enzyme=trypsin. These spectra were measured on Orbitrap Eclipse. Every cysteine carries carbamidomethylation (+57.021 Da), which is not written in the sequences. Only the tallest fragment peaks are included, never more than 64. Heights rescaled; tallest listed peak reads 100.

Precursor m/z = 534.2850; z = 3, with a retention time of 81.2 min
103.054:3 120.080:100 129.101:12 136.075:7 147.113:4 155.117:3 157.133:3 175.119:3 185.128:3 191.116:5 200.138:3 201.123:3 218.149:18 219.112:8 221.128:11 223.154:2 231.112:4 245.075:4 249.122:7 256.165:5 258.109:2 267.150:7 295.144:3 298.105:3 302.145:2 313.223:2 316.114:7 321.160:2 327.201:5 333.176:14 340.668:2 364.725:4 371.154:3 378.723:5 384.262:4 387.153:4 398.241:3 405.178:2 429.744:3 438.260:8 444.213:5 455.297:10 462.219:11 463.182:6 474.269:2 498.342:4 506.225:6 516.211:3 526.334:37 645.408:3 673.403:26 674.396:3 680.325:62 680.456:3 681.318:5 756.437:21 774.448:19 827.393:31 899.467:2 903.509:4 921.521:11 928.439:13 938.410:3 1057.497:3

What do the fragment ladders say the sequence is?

Precursor record: m/z 534.2850 | charge 3+ | neutral mass 1599.833 Da.

y ions: C-terminus first, starting mass water plus a proton (19.018):
y1 147.113: +128.095 = K
y2 218.149: +71.036 = A
y3 333.176: +115.027 = D
y4 462.219: +129.043 = E
y6 680.325: +218.106 = a gap that could be A + F
y7 827.393: +147.068 = F
y8 928.439: +101.046 = T
The gap from the last y ion to the whole peptide (MH+) is 672.40, which corresponds to an unread stretch

b fragments, read from the N-terminus, starting with one proton (1.007):
b2 200.138: +199.131 = a gap that could be A + K
b3 313.223: +113.085 = L/I
b4 384.262: +71.039 = A
b5 455.297: +71.035 = A
b6 526.334: +71.037 = A
b7 673.403: +147.069 = F
b8 774.448: +101.045 = T
b9 921.521: +147.073 = F

Partial sequence: <gap 199.131>LAAAFTF<gap 218.106>EDAK. L = Leu or Ile.

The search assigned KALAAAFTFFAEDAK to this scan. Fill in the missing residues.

199.131: KA, 199.132 by calculation
218.106: FA, 218.106 by calculation
Total: 1599.830 Da calculated, 1599.833 Da from the precursor.

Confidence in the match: firm
Fragment ions:
147.113,y1
218.149,y2
333.176,y3
462.219,y4
680.325,y6
340.668,y6²⁺
827.393,y7
928.439,y8
200.138,b2
313.223,b3
384.262,b4
455.297,b5
526.334,b6
673.403,b7
774.448,b8
921.521,b9
129.101,y1-H2O
201.123,y2-NH3
444.213,y4-H2O
1057.497,y9-H2O
756.437,b8-H2O
378.723,b8-H2O²⁺
903.509,b9-H2O
498.342,a6
645.408,a7
157.133,int(AL-CO)
185.128,int(AL)
191.116,int(AF-CO)
219.112,int(AF)
221.128,int(FT-CO)
231.112,int(FT-H2O)
245.075,int(ED)
249.122,int(FT)
256.165,int(ALA)
267.150,int(FF-CO)
295.144,int(FF)
298.105,int(AED-H2O)
316.114,int(AED)
327.201,int(ALAA)
387.153,int(AEDA)
463.182,int(FAED)
120.080,immonium F